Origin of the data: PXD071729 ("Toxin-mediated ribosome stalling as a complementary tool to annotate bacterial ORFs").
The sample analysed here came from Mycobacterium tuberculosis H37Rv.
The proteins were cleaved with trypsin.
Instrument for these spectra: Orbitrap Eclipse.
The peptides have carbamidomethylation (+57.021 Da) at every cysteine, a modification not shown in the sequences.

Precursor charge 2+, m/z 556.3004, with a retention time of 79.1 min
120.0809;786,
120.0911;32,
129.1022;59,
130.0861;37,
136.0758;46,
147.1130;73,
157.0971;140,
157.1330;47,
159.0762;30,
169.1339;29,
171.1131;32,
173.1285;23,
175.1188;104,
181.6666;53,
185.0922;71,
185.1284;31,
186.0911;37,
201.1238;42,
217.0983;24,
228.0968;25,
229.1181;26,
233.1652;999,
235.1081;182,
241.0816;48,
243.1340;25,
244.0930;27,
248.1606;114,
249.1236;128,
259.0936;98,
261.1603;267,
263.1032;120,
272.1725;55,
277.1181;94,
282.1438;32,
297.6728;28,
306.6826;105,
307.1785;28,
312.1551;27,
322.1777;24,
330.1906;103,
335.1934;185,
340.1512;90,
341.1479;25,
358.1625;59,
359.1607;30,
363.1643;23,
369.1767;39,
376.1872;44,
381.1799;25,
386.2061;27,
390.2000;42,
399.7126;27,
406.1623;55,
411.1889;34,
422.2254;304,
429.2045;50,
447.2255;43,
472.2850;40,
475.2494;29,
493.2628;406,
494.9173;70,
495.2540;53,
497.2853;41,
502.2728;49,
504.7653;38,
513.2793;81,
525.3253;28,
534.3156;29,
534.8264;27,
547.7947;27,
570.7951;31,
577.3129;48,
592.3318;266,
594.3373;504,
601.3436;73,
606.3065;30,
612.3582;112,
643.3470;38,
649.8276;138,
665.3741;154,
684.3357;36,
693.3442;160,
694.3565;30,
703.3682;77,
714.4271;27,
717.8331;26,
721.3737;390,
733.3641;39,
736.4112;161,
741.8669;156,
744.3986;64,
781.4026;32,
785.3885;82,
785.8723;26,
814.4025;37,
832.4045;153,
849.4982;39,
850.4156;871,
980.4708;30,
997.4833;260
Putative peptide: N[Deamidated]FLAAPPPQR [0.98]
Molecular formula: C51H78N14O14 | Intensity explained: 22% | Bond coverage: 6 of 9 | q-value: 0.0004 | Organism: Mycobacterium tuberculosis | Observed mass: 1110.586 Da | Order not fixed by the main ion series: N1-F2, P7-Q9
Fragment ions:
120.08 immonium F
175.12 y1
235.11 a2
263.10 b2
297.67 y5++
359.16 b3-NH3
376.19 b3
447.23 b4
497.29 y4
577.31 y5-NH3
594.34 y5
665.37 y6
694.36 b7-H2O
736.41 y7
849.50 y8